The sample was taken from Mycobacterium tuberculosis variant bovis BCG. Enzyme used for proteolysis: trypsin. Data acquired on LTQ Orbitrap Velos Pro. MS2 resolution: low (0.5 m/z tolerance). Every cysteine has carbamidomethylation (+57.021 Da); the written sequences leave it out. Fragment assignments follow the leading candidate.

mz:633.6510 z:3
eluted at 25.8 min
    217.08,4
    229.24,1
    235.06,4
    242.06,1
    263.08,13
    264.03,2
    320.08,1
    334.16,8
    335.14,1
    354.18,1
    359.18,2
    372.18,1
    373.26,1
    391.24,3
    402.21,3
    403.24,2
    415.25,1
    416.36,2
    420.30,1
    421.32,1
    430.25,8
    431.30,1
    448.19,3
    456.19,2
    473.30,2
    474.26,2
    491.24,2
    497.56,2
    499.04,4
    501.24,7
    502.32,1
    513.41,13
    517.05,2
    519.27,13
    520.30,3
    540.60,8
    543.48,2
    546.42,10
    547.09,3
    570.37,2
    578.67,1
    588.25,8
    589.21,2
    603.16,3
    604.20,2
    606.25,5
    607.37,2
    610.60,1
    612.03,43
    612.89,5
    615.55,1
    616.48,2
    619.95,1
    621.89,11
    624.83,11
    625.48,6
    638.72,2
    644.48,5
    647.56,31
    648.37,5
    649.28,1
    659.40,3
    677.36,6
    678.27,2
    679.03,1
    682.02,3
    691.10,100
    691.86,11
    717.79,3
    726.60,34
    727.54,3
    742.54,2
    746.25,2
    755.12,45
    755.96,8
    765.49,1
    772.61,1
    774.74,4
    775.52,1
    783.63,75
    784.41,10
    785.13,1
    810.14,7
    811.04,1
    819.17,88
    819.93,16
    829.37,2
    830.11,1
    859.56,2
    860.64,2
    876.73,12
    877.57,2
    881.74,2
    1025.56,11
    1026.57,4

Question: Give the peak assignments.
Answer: y4 at 430.25, y5 at 543.48, y6 at 644.48, y9^2 at 499.04, y11^2 at 612.03, y12^2 at 647.56, y13^2 at 691.10, y14^2 at 726.60, y15^2 at 755.12, y16^2 at 783.63, y17^2 at 819.17, y17^3 at 546.42, y18^2 at 876.73, b2 at 263.08, b3 at 334.16, b4 at 391.24, b5 at 448.19, b6 at 519.27, b7 at 606.25, b8 at 677.36, b6-18 at 501.24, b7-18 at 588.25, a2 at 235.06, y4+i at 431.30, b6-18+i at 502.32, b6+i at 520.30, b7-18+i at 589.21, b7+i at 607.37, b8+i at 678.27

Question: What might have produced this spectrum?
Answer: FDAGGASAPEHSQTIAAIR (prob. 0.99)

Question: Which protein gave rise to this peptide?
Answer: Heme uptake protein MmpL11 (mmpL11, P9WJT9), residues 431 to 449.

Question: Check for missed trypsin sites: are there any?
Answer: No site was missed.

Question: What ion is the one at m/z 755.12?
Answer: You are looking at y15^2 at m/z 755.12, which corresponds to the last 15 residues (GASAPEHSQTIAAIR), charge 2+.

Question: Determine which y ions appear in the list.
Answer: y4, y5, y6, y9, y11, y12, y13, y14, y15, y16, y17 and y18.